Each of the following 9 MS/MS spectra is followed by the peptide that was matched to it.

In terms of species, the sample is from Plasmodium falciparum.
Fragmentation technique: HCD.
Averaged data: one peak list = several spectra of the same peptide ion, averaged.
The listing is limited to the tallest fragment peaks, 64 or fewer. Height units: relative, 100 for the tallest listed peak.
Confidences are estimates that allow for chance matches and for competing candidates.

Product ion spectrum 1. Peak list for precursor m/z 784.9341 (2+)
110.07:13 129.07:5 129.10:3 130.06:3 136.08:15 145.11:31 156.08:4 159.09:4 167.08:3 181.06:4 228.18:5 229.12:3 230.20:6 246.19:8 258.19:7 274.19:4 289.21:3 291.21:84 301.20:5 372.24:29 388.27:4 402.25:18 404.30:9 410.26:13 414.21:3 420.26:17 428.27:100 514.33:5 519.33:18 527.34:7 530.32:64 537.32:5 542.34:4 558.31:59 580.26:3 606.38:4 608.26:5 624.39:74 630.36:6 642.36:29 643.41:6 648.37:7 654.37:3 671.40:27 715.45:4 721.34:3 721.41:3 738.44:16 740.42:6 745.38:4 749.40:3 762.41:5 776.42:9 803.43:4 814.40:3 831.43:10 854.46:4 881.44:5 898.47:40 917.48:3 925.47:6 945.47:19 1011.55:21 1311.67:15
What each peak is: 291.21 (y1 +K[+144.1021]); 428.27 (y2 +H); 527.34 (y3 +V); 624.39 (y4 +P); 738.44 (y5 +N); 898.47 (y6 +C[+57.0215]); 1011.55 (y7 +I); 1311.67 (y9 +NW); 258.19 (b1 +[+144.1021]-I); 372.24 (b2 +N); 558.31 (b3 +W); 671.40 (b4 +I); 831.43 (b5 +C[+57.0215]); 945.47 (b6 +N); 274.19 (y1-NH3); 410.26 (y2-H2O); 606.38 (y4-H2O); 721.41 (y5-NH3); 881.44 (y6-NH3); 654.37 (b4-NH3); 814.40 (b5-NH3); 230.20 (a1); 530.32 (a3); 643.41 (a4); 803.43 (a5); 917.48 (a6); 776.42 (precursor-NH3^2); 414.21 (internal NWI); 110.07 (imm(H)); 159.09 (imm(W)); 145.11 (whole tag)
Suggested sequence: [+144.1021]-INWIC[+57.0215]NPVHK[+144.1021] - 0.99
Explained intensity: 75%
Order not fixed by the main ion series: none

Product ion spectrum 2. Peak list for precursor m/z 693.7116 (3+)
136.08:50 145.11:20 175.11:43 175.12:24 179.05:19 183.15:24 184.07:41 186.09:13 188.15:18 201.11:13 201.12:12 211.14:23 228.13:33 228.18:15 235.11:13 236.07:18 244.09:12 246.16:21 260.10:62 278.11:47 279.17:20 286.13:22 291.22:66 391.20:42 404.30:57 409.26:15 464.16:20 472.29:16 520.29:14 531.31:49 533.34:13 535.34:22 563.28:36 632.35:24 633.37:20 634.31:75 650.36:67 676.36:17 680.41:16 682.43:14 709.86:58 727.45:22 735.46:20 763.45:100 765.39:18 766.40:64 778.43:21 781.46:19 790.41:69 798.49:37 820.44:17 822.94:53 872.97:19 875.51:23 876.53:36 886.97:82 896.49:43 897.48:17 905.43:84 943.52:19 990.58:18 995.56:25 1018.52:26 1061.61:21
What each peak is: 175.12 (y1 +R); 246.16 (y2 +A); 563.28 (y5 +STE); 634.31 (y6 +A); 790.41 (y8 +GV); 905.43 (y9 +D); 1018.52 (y10 +L); 650.36 (b5); 763.45 (b6 +L); 876.53 (b7 +L); 990.58 (b8 +N); 1061.61 (b9 +A); 632.35 (b5-H2O); 735.46 (a6); 228.13 (internal GVA); 145.11 (whole tag)
Suggested sequence: [+144.1021]-LTFSGLLNALDGVASTEAR - 0.99
Explained intensity: 33%
Order not fixed by the main ion series: L1-G5, G12-V13, S15-E17

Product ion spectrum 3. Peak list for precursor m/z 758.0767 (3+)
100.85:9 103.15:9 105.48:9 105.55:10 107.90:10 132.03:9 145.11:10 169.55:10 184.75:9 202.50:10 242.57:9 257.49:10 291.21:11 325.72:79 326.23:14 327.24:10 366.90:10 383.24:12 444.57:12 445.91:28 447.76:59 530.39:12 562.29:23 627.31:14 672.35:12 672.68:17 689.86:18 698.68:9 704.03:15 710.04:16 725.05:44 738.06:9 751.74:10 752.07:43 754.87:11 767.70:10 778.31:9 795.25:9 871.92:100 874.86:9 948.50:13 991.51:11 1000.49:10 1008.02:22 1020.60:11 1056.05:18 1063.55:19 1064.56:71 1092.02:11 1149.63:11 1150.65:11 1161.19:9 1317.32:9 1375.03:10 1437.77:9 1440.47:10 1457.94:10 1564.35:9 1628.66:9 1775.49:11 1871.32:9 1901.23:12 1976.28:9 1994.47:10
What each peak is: 291.21 (y1 +K[+144.1021]); 325.72 (y3^2 +K[+144.1021]S); 383.24 (y4^2 +D); 447.76 (y5^2 +E); 562.29 (y7^2 +ND); 871.92 (y12^2); 1008.02 (y13^2 +K[+144.1021]); 672.35 (y13^3); 530.39 (b2 +[+144.1021]-IK[+144.1021]); 1020.60 (b6); 1149.63 (b7 +E); 689.86 (b9^2 +ND); 991.51 (b13^2); 752.07 (precursor-H2O^3); 145.11 (whole tag); 326.23 (y3^2 M+1); 672.68 (y13^3 M+1)
Suggested sequence: [+144.1021]-IK[+144.1021]PTYEENDEDK[+144.1021]SK[+144.1021] - 0.99
Explained intensity: 44%
Order not fixed by the main ion series: P3-E6, N8-D9, K12-S13

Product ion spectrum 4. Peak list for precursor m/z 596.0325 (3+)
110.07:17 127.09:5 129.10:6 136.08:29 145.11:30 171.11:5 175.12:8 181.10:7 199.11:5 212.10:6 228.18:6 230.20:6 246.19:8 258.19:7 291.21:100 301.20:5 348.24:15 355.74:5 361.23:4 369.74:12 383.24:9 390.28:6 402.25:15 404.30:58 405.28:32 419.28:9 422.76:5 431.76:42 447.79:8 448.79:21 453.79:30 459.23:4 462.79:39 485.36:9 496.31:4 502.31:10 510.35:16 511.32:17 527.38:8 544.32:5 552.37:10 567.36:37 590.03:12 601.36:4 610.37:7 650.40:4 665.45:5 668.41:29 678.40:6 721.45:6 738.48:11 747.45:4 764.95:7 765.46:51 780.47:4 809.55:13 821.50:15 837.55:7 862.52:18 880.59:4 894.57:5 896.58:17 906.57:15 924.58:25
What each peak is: 291.21 (y1 +K[+144.1021]); 404.30 (y2 +I); 567.36 (y3 +Y); 668.41 (y4 +T); 765.46 (y5 +P); 383.24 (y5^2); 862.52 (y6 +P); 431.76 (y6^2); 764.95 (y12^2); 258.19 (b1 +[+144.1021]-I); 527.38 (b3 +LR); 738.48 (b5 +PN); 369.74 (b5^2); 837.55 (b6 +V); 419.28 (b6^2); 924.58 (b7 +S); 462.79 (b7^2); 511.32 (b8^2 +P); 610.37 (b10^2 +PT); 650.40 (y4-H2O); 747.45 (y5-H2O); 422.76 (y6-H2O^2); 510.35 (b3-NH3); 721.45 (b5-NH3); 361.23 (b5-NH3^2); 906.57 (b7-H2O); 453.79 (b7-H2O^2); 502.31 (b8-H2O^2); 601.36 (b10-H2O^2); 230.20 (a1); 809.55 (a6); 896.58 (a7); 590.03 (precursor-H2O^3); 171.11 (internal PT-CO); 181.10 (internal PT-H2O); 199.11 (internal PT); 212.10 (internal PN); 459.23 (internal PPTY); 136.08 (imm(Y)); 145.11 (whole tag)
Suggested sequence: [+144.1021]-ILRPNVSPPTYIK[+144.1021] - 0.99
Explained intensity: 76%
Order not fixed by the main ion series: L2-R3, P4-N5

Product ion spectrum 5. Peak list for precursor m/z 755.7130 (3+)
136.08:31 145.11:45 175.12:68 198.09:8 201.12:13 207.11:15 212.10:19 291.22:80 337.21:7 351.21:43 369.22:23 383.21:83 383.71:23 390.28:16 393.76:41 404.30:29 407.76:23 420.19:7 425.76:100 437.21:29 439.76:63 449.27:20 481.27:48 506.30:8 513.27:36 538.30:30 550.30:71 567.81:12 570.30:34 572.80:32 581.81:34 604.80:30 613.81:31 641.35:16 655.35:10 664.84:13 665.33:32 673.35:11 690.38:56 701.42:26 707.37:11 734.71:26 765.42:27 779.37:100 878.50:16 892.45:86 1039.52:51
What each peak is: 175.12 (y1 +R); 437.21 (y3 +FD); 550.30 (y4 +I); 665.33 (y5 +D); 779.37 (y6 +N); 892.45 (y7 +I); 1039.52 (y8 +F); 765.42 (b4); 383.21 (b4^2); 878.50 (b5 +I); 439.76 (b5^2); 513.27 (b6^2 +M[+15.9949]); 570.30 (b7^2 +N); 613.81 (b8^2 +S); 420.19 (y3-NH3); 701.42 (b4-CH4SO); 604.80 (b8-H2O^2); 145.11 (whole tag); 383.71 (b4^2 M+1)
Suggested sequence: [+144.1021]-K[+144.1021]SM[+15.9949]NIM[+15.9949]NSFINDIFDR - 0.99
Explained intensity: 53%
Order not fixed by the main ion series: K1-N4, F14-D15

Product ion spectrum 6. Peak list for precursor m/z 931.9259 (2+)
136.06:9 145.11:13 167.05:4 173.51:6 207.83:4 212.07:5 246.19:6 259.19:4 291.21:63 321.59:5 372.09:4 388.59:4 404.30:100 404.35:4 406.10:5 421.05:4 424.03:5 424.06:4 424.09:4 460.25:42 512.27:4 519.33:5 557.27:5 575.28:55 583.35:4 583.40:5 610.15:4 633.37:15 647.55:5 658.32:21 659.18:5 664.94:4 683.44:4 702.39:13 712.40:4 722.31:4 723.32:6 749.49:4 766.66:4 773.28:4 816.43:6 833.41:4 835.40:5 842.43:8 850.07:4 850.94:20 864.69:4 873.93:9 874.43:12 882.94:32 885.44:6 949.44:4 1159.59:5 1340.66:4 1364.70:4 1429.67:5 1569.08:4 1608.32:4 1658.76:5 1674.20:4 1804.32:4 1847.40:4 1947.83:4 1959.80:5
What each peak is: 291.21 (y1 +K[+144.1021]); 404.30 (y2 +I); 519.33 (y3 +D); 633.37 (y4 +N); 460.25 (b3 +[+144.1021]-ISD); 575.28 (b4 +D); 722.31 (b5 +M[+15.9949]); 835.40 (b6 +L); 949.44 (b7 +N); 702.39 (y5-H3PO4); 816.43 (y6-H3PO4); 557.27 (b4-H2O); 658.32 (b5-CH4SO); 885.44 (b7-CH4SO); 882.94 (precursor-H3PO4^2); 145.11 (whole tag)
Suggested sequence: [+144.1021]-ISDDM[+15.9949]LNNS[+79.9663]NDIK[+144.1021] - 0.99
Explained intensity: 61%
Order not fixed by the main ion series: I1-D3, N8-S9

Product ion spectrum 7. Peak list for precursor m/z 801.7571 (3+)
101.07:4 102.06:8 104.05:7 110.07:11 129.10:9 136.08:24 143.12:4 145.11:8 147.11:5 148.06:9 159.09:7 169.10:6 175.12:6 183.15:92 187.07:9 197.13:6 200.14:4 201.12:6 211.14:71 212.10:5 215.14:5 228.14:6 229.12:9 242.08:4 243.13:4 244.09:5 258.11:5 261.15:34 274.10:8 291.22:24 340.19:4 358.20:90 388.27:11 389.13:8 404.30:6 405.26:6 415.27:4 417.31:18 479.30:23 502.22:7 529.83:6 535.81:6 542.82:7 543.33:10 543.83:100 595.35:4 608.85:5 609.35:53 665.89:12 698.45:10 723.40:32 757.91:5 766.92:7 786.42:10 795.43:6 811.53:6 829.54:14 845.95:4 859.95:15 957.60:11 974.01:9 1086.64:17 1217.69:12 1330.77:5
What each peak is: 148.06 (y1 +E); 261.15 (y2 +L); 358.20 (y3 +P); 417.31 (b1 +[+144.1021]-K[+144.1021]); 829.54 (b5); 415.27 (b5^2); 957.60 (b6 +Q); 479.30 (b6^2); 1086.64 (b7 +E); 543.83 (b7^2); 1217.69 (b8 +M); 609.35 (b8^2); 1330.77 (b9 +I); 665.89 (b9^2); 723.40 (b10^2 +D); 766.92 (b11^2 +S); 795.43 (b12^2 +G); 859.95 (b13^2 +E); 974.01 (b15^2 +ID); 243.13 (y2-H2O); 340.19 (y3-H2O); 698.45 (b4-H2O); 811.53 (b5-H2O); 757.91 (b11-H2O^2); 786.42 (b12-H2O^2); 183.15 (internal PL-CO); 187.07 (internal GE); 197.13 (internal VP); 201.12 (internal ID-CO); 211.14 (internal PL); 215.14 (internal TI); 229.12 (internal ID); 258.11 (internal QE); 274.10 (internal SGE); 389.13 (internal DSGE); 101.07 (imm(Q)); 102.06 (imm(E)); 104.05 (imm(M)); 145.11 (whole tag)
Suggested sequence: [+144.1021]-K[+144.1021]PTTIQEMIDSGEIDVPLE - 0.99
Explained intensity: 80%
Order not fixed by the main ion series: P2-I5, I14-D15

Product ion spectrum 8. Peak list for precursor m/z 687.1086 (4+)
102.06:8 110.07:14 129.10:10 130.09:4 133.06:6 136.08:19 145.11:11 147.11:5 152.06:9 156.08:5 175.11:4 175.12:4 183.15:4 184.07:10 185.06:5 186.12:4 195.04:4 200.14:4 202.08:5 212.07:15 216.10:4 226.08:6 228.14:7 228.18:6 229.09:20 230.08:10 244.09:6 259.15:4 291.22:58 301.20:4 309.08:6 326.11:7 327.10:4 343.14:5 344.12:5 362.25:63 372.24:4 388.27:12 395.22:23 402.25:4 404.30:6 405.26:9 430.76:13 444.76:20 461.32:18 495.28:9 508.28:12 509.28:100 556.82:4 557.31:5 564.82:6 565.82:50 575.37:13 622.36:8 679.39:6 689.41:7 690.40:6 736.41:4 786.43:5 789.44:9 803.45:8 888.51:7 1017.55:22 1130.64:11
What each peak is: 291.22 (y1 +K[+144.1021]); 362.25 (y2 +A); 461.32 (y3 +V); 575.37 (y4 +N); 689.41 (y5 +N); 803.45 (y6 +N); 789.44 (b4); 395.22 (b4^2); 888.51 (b5 +V); 444.76 (b5^2); 1017.55 (b6 +E); 509.28 (b6^2); 1130.64 (b7 +I); 565.82 (b7^2); 622.36 (b8^2 +I); 679.39 (b9^2 +N); 736.41 (b10^2 +N); 786.43 (y6-NH3); 556.82 (b7-H2O^2); 557.31 (b7-NH3^2); 200.14 (internal IN-CO); 216.10 (internal EN-CO); 226.08 (internal EN-H2O); 228.14 (internal IN); 229.09 (internal NN); 244.09 (internal EN); 343.14 (internal NNN); 102.06 (imm(E)); 145.11 (whole tag)
Suggested sequence: [+144.1021]-K[+144.1021]EENVEIINNNNNENNNVAK[+144.1021] - 0.99
Explained intensity: 67%
Order not fixed by the main ion series: K1-N4, N11-E14

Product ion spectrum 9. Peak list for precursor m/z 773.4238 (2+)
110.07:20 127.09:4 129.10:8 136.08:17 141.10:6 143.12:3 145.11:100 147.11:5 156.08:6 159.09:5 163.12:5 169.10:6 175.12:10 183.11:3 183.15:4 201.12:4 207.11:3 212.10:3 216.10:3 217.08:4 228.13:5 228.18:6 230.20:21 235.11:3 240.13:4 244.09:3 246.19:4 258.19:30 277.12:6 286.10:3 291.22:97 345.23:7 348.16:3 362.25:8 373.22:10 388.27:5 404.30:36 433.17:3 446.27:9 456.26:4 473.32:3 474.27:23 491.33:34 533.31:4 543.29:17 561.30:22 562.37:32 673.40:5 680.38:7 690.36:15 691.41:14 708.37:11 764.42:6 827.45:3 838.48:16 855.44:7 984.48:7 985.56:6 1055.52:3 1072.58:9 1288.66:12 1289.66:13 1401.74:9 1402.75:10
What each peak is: 291.22 (y1 +K[+144.1021]); 404.30 (y2 +L); 491.33 (y3 +S); 562.37 (y4 +A); 691.41 (y5 +E); 838.48 (y6 +F); 985.56 (y7 +F); 1072.58 (y8 +S); 1288.66 (y10 +SE); 258.19 (b1 +[+144.1021]-I); 345.23 (b2 +S); 474.27 (b3 +E); 561.30 (b4 +S); 708.37 (b5 +F); 855.44 (b6 +F); 984.48 (b7 +E); 1055.52 (b8 +A); 473.32 (y3-H2O); 673.40 (y5-H2O); 456.26 (b3-H2O); 543.29 (b4-H2O); 690.36 (b5-H2O); 230.20 (a1); 446.27 (a3); 533.31 (a4); 680.38 (a5); 827.45 (a6); 764.42 (precursor-H2O^2); 183.11 (internal SL-H2O); 201.12 (internal SL); 207.11 (internal SF-CO); 217.08 (internal SE); 235.11 (internal SF); 277.12 (internal FE); 348.16 (internal FEA); 145.11 (whole tag); 1289.66 (y10 M+1)
Suggested sequence: [+144.1021]-ISESFFEASLK[+144.1021] - 0.99
Explained intensity: 77%
Order not fixed by the main ion series: none